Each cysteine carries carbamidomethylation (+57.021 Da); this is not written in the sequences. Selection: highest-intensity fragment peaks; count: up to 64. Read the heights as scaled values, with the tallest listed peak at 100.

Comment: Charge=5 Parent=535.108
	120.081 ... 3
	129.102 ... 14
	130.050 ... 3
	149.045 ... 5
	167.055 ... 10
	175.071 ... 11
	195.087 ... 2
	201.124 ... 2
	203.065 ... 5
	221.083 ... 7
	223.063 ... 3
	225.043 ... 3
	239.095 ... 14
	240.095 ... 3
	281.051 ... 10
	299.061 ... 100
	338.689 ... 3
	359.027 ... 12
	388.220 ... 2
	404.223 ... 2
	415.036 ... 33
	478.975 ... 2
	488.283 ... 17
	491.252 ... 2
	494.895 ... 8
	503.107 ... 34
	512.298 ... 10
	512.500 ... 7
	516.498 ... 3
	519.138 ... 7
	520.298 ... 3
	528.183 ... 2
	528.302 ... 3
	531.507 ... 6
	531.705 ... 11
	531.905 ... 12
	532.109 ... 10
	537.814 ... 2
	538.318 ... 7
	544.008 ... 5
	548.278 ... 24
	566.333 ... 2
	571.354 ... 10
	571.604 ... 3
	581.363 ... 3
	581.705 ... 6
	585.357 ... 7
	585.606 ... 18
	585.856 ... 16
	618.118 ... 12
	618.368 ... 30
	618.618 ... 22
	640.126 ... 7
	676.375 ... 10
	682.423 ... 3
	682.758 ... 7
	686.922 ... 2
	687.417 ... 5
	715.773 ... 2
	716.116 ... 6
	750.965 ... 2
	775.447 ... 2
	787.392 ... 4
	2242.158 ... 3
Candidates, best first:
1) DSMGHVGFVIKKGKIVSLVKGSSAAR, probability 0.99
Formula: C118H203N35O33S | Explained intensity: 26% | Bond coverage: 13 of 25 | Source protein: Syntenin-2 (SDCBP2, Q9H190) | Organism: Homo sapiens | Precursor neutral mass: 2670.504 Da | Stretches of unproven order: D1-S2, M3-H5, G7-V9, I10-K11, G13-I15, S17-L18, S23-R26
Assigned peaks:
ion	m/z
y6	548.278
y10++	488.283
y12-NH3++	585.856
prec-NH3^5 isotope	531.905
prec-NH3^5	531.705
a2	175.071
prec-NH3^5 2nd isotope	532.109
y7	676.375
y12-H2O++	585.357
prec-H2O^5	531.507
b2	203.065
imm F	120.081
y7++	338.689
y20+++	682.423
y17+++	581.363
y11++	537.814
y15++	750.965
b16+++	566.333
y4	404.223
y14++	686.922
y8++	388.220
y8	775.447
y5	491.252
b5	528.183

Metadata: The sample was prepared from Homo sapiens. The protease used was trypsin. The peptide ions were fragmented by HCD.